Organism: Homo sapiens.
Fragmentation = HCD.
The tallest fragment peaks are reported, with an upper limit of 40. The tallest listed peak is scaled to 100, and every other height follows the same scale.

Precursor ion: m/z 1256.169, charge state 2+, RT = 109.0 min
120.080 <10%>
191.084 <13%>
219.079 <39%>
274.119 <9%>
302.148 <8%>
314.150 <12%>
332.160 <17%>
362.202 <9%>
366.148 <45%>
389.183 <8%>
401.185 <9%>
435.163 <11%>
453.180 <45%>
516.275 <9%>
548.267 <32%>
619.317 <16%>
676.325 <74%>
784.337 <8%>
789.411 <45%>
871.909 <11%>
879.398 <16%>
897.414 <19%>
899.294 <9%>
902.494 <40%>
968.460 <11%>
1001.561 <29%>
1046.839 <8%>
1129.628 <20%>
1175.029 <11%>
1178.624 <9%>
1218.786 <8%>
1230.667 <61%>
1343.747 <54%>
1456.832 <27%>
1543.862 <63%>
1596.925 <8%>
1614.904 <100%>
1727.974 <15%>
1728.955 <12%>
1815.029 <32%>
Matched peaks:
  362.202 y3
  548.267 y5
  676.325 y7
  789.411 y8
  902.494 y9
  1001.561 y10
  1129.628 y11
  1230.667 y12
  1343.747 y13
  1456.832 y14
  1543.862 y15
  1614.904 y16
  1727.974 y17
  1815.029 y18
  219.079 b2
  366.148 b3
  453.180 b4
  784.337 b7
  897.414 b8
  968.460 b9
  302.148 b3-64
  389.183 b4-64
  435.163 b4-18
  879.398 b8-18
  191.084 a2
  314.150 FSP-18 internal
  332.160 FSP internal
  120.080 immonium F
Assignment: M[+15.9949]AFSPFSIASLLTQVLLGAGENTK - high
Modifications: oxidation on M1
Elemental formula: C113H183N27O35S
Theoretical neutral mass: 2510.3091 Da
Matched intensity: 88%
Order not shown by the fragments: M1-A2, P5-F6, G18-A19, G20-E21, N22-K24